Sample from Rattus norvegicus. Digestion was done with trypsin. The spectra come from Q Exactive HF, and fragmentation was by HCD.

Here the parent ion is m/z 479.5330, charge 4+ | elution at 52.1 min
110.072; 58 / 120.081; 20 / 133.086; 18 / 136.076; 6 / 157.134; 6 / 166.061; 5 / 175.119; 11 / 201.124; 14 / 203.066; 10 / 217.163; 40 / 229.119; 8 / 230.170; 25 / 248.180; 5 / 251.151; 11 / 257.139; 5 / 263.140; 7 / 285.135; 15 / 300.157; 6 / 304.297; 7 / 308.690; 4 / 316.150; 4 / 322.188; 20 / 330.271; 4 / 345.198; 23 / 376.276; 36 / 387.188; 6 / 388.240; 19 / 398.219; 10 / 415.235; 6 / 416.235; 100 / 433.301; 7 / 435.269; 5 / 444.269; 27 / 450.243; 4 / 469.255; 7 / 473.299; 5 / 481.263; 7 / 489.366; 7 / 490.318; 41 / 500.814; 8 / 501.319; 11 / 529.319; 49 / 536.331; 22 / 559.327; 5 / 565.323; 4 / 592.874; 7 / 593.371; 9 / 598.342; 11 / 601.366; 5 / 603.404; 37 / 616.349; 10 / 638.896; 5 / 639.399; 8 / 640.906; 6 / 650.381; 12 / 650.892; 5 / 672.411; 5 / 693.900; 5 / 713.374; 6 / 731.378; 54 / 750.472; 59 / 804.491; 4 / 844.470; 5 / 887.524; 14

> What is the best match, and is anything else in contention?
[TMT6plex]-DALSDLALHFLNK[TMT6plex] (almost certain, 99%)

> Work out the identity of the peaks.
416.235 is b2, 750.472 is y4, 110.072 is imm H, 731.378 is b5, 529.319 is b3, 490.318 is y2, 603.404 is y3, 376.276 is y1, 444.269 is y5++, 230.170 is intact tag, 345.198 is b1, 536.331 is y7++, 120.081 is imm F, 322.188 is ALH internal, 388.240 is a2, 285.135 is HF internal, 201.124 is LS internal, 887.524 is y5, 650.381 is y9++, 501.319 is a3, 598.342 is b4-H2O, 251.151 is LH internal, 203.066 is SD internal, 398.219 is LHF internal, 616.349 is b4, 593.371 is y8++ M+1, 229.119 is DL internal, 500.814 is y6++, 592.874 is y8++, 469.255 is ALHF internal, 713.374 is b5-H2O, 387.188 is ALSD internal, 300.157 is DLA internal, 693.900 is y10++, 257.139 is HF-CO internal, 435.269 is LALH internal, 844.470 is b6, 316.150 is LSD internal